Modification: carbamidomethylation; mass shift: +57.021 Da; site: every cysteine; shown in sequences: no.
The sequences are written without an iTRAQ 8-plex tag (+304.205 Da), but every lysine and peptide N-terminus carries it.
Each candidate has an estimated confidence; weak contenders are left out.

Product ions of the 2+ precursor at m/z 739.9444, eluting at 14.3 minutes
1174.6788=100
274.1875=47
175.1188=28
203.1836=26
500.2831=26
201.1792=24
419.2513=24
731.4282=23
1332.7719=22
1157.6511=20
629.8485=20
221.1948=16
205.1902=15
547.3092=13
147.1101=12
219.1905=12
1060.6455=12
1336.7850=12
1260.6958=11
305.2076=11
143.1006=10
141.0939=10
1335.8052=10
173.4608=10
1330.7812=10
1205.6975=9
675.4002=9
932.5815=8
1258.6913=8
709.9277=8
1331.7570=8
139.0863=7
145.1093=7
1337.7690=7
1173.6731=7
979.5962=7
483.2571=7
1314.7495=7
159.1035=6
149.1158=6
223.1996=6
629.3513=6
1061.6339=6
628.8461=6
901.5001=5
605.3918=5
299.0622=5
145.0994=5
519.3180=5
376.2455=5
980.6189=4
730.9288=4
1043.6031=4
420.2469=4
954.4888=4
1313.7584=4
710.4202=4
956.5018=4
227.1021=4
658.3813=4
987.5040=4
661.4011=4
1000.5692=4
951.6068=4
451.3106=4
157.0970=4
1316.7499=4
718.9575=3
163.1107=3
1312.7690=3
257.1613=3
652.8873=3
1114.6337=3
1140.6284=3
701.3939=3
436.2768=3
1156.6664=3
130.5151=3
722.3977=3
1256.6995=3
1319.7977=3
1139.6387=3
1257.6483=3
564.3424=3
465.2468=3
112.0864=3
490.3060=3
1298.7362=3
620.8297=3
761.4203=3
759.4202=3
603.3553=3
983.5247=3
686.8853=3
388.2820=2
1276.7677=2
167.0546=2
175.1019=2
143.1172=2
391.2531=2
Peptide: NQKPEVR
Certainty: probable
Modifications: only the fixed ones; Share of listed intensity explained: 28%; Bonds covered: 5 of 6; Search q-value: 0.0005; Precursor neutral mass: 1477.874 Da
What each peak is: y2 274.1875, y1 175.1188, y4 500.2831, b1 419.2513, precursor-NH3++ 731.4282, b2 547.3092, y6 1060.6455, b5 1205.6975, y5 932.5815, b3 979.5962, y4-NH3 483.2571, a2 519.3180, precursor-H2O++ 730.9288, y6-NH3 1043.6031, a3 951.6068, y2-NH3 257.1613, b6++ 652.8873, imm(R-NH3) 112.0864, b5++ 603.3553, a1 391.2531

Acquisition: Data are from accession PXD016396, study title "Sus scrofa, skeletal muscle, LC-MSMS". Organism: Sus scrofa domesticus. Recorded for this sample: run type: fraction series; strain: Duroc x Landrace x Large White crossbred; material: longissimus dorsi skeletal muscle; multiplexed diets: control (1.31% lysine), lysine deficiency (0.83% lysine), lysine rescue, pooled reference; fraction: 10. Digest: trypsin. Data were collected with HCD fragmentation on Orbitrap Fusion.